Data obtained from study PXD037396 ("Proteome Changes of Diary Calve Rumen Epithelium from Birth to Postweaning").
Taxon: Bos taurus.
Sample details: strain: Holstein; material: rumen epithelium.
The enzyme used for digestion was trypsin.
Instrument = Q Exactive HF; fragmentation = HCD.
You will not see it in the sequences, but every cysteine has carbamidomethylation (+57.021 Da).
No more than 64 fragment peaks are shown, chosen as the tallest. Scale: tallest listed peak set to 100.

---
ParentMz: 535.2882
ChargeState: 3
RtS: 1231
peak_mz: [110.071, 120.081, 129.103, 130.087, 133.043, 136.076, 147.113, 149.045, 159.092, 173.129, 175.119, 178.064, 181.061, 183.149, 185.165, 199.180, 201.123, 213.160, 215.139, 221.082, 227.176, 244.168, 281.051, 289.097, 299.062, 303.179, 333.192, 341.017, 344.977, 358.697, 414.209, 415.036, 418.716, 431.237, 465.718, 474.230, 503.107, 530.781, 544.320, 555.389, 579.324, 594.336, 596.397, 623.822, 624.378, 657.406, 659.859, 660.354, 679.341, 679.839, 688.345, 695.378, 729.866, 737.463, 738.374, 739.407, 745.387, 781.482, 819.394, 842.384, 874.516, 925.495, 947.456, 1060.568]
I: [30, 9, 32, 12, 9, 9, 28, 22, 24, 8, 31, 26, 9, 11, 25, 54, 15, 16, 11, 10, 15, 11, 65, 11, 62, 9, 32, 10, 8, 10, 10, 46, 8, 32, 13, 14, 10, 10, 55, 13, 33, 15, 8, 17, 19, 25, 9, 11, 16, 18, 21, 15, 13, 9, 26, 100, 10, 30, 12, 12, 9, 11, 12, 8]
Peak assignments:
175.119 → y1 +R
303.179 → y2 +Q
431.237 → y3 +Q
544.320 → y4 +L
657.406 → y5 +L
738.374 → y11++
819.394 → b6
947.456 → b7 +Q
474.230 → b7++
530.781 → b8++ +L
414.209 → y3-NH3
729.866 → y11-NH3++
465.718 → b7-NH3++
120.081 → imm(F)
Ranking:
* KFREEEQLLQQR [99%]
Monoisotopic mass: 1602.8478 Da
Explained intensity: 21%
Cleavages seen: 7 of 11
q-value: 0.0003
Order taken from the database: F2-E6